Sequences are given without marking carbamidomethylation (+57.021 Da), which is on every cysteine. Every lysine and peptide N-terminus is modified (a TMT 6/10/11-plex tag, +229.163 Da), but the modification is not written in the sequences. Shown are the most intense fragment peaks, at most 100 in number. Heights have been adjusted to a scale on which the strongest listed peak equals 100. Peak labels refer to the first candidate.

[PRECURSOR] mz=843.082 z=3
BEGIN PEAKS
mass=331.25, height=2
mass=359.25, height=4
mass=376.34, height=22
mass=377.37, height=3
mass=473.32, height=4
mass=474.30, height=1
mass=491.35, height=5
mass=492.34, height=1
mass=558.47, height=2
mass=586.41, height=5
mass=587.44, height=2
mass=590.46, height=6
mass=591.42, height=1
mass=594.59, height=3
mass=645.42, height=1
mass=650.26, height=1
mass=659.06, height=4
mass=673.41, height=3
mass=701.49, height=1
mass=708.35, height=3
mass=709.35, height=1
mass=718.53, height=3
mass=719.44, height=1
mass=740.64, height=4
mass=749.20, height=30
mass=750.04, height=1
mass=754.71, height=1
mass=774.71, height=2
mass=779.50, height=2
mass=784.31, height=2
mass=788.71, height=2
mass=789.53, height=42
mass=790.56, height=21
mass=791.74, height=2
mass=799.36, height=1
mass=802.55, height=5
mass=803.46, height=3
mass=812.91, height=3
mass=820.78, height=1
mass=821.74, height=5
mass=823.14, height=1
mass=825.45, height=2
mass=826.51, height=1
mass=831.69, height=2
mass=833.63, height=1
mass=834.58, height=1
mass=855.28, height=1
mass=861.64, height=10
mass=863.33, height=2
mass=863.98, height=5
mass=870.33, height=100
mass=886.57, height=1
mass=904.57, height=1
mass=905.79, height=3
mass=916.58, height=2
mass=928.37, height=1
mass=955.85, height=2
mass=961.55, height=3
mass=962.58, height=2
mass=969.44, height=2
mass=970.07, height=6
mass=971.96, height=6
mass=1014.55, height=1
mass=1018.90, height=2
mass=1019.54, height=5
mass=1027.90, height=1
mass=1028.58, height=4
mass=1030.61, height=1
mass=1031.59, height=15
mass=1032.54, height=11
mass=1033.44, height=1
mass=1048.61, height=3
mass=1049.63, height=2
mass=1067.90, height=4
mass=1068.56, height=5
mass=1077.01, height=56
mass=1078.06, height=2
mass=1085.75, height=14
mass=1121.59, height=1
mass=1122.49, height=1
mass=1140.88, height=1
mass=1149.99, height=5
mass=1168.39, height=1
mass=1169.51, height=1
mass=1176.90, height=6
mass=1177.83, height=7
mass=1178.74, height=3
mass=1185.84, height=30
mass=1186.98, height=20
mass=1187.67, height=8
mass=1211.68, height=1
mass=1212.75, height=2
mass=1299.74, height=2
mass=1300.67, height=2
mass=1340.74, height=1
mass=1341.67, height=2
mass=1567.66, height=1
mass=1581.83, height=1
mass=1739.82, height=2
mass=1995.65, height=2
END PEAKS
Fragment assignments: y1 +K at 376.34; y2 +D at 491.35; y3 +V at 590.46; y4 +Q at 718.53; y5 +A at 789.53; y7 +GD at 961.55; y8 +S at 1048.61; y9 +Y at 1211.68; y10 +E at 1340.74; y11²⁺ +R at 749.20; b1 +E at 359.25; b3 +NI at 586.41; b4 +S at 673.41; b5 +E at 802.55; b7 +ND at 1031.59; b8 +R at 1187.67; b8²⁺ at 594.59; b9²⁺ +E at 659.06; b13²⁺ at 870.33; b9-NH3 at 1299.74; a3 at 558.47; y1 isotope at 377.37; y2 isotope at 492.34; b3 isotope at 587.44; y3 isotope at 591.42; y4 isotope at 719.44; y5 isotope at 790.56; y7 isotope at 962.58; b7 isotope at 1032.54; y8 isotope at 1049.63; b9-NH3 isotope at 1300.67
Interpretation: ENISENDREYSGDAQVDK (99%)
Modified residues: only the fixed ones
Molecular formula: C99[13C]8H169N27[15N]2O41
Theoretical neutral mass: 2526.2240 Da
Observed mass: 2526.224 Da

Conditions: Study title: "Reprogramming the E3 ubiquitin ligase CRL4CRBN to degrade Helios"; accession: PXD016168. Origin (species): Homo sapiens. Sample details: run type: fraction series; strain: Jurkat; material: cells; health: T-cell acute lymphoblastic leukemia cell line; time: 4 hours; tmt channels: vehicle (DMSO) x3, ALV1 1 µM, ALV2 1 µM; fraction: 19. The proteins were cleaved with trypsin. Fragmentation was carried out by CID, with Orbitrap Fusion Lumos as the instrument. MS2 resolution: low (0.5 m/z tolerance).